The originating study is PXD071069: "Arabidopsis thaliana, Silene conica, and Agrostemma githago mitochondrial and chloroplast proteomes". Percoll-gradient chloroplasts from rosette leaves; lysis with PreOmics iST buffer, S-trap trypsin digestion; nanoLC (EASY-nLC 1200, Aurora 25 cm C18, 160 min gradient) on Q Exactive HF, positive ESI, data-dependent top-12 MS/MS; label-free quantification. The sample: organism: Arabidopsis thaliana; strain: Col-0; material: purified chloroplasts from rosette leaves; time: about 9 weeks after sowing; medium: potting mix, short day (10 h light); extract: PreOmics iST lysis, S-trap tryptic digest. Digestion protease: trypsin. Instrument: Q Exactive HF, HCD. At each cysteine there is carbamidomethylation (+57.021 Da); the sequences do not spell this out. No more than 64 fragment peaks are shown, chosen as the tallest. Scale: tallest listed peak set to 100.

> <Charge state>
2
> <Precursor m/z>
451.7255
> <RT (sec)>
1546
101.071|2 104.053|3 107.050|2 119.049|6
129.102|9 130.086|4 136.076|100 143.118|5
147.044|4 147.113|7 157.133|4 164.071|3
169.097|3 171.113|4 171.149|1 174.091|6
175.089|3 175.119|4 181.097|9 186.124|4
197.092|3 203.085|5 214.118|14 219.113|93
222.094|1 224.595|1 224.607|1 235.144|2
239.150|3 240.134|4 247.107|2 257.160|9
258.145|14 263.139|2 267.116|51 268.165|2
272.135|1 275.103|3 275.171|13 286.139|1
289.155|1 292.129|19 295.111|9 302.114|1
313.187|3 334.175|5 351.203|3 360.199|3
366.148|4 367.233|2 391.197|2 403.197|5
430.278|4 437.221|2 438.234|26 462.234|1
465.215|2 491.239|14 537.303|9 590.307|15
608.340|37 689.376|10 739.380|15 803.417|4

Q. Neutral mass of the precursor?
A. 901.436 Da = 2 × (m/z − 1.00728).

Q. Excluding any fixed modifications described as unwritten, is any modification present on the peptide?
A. No modification to report.

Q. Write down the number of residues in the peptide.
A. It contains 7 residues.

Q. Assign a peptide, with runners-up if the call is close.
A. YMAVYQK (99%)

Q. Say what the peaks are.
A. Q immonium = 101.071, M immonium = 104.053, y1-H2O = 129.102, y1-NH3 = 130.086, Y immonium = 136.076, internal AV-CO = 143.118, y1 = 147.113, internal AV = 171.113, internal MA-CO = 175.089, internal MA = 203.085, internal VY-CO = 235.144, y2-H2O = 257.160, y2-NH3 = 258.145, internal VY = 263.139, a2 = 267.116, y2 = 275.171, internal YQ = 292.129, b2 = 295.111, internal AVY = 334.175, b3 = 366.148, internal VYQ = 391.197, a4 = 437.221, y3 = 438.234, internal AVYQ = 462.234, b4 = 465.215, y4 = 537.303, y5 = 608.340, y6 = 739.380

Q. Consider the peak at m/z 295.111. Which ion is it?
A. The peak at m/z 295.111 is the ion b2, which here means the first 2 residues (YM), charge 1+.